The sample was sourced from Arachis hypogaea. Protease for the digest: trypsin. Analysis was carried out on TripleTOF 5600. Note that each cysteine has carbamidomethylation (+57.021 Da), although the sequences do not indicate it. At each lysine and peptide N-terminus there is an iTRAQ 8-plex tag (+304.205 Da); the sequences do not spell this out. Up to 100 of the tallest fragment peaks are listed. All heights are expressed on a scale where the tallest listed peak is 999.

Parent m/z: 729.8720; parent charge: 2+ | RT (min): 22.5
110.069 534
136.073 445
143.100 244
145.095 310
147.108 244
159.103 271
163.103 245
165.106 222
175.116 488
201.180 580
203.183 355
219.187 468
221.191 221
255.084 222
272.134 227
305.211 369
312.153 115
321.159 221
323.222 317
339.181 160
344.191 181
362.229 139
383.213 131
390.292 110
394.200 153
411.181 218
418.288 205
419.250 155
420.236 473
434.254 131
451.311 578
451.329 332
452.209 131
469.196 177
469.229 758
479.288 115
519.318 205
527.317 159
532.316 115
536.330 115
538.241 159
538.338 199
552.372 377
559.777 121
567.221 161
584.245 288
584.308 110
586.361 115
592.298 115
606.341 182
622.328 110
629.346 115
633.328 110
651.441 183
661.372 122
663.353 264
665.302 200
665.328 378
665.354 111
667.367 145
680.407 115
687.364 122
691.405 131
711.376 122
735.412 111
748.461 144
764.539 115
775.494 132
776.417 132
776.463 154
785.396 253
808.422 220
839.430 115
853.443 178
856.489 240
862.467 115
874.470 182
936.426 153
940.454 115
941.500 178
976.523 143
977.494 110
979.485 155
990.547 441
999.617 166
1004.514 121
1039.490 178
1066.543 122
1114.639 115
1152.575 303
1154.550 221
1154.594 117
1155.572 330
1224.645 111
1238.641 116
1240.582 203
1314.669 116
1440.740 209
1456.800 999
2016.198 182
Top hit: DVSGLVN[+0.9840]MYR
Confidence: 0.99
Modified residues: deamidation on N7
Elemental formula: C56[13C]7H103N16[15N]O20S
Calculated mass: 1457.7491 Da
Precursor error: -13.5 ppm
Bond coverage: 7 of 9
Fragment annotation: 136.073 [Imm-Y]; 175.116 [y1]; 305.211 [cleaved tag]; 321.159 [y2-NH3]; 420.236 [b1]; 469.229 [y3]; 519.318 [b2]; 567.221 [y4-NH3]; 584.245 [y4]; 606.341 [b3]; 663.353 [b4]; 940.454 [y8]; 990.547 [b7]